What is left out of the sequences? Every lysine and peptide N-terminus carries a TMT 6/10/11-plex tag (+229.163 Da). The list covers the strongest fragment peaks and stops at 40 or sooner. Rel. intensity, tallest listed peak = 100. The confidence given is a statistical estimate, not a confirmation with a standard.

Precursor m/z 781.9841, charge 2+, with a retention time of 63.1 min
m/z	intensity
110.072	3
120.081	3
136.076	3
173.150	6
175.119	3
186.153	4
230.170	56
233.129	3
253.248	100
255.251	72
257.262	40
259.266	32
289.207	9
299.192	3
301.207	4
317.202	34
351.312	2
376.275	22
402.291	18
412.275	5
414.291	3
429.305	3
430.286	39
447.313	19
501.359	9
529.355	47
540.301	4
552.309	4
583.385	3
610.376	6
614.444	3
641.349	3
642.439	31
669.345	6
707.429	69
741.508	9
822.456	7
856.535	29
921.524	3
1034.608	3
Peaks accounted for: immonium Y 136.076 | whole tag 230.170 | a1 289.207 | b1 317.202 | y1 376.275 | a2 402.291 | b2-H2O 412.275 | y2-H2O 429.305 | b2 430.286 | y2 447.313 | a3 501.359 | b3 529.355 | y3 610.376 | a4 614.444 | b4 642.439 | y4 707.429 | b5 741.508 | y5 822.456 | b6 856.535 | y6 921.524 | y7 1034.608
Best candidate: SIVLVDPYAK
Reliability: very strong, 99%
Modifications: only the fixed ones
Formula: C68[13C]8H125N13[15N]2O19
Measured neutral mass: 1561.954 Da
Stretches of unproven order: none

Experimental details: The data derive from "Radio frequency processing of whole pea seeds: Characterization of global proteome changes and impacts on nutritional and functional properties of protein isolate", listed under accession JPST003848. Material from Lathyrus oleraceus subsp. oleraceus was analysed. Experimental condition: material: seed protein isolate. Digestion of the proteins employed trypsin. Measurements were performed with Q Exactive as the instrument.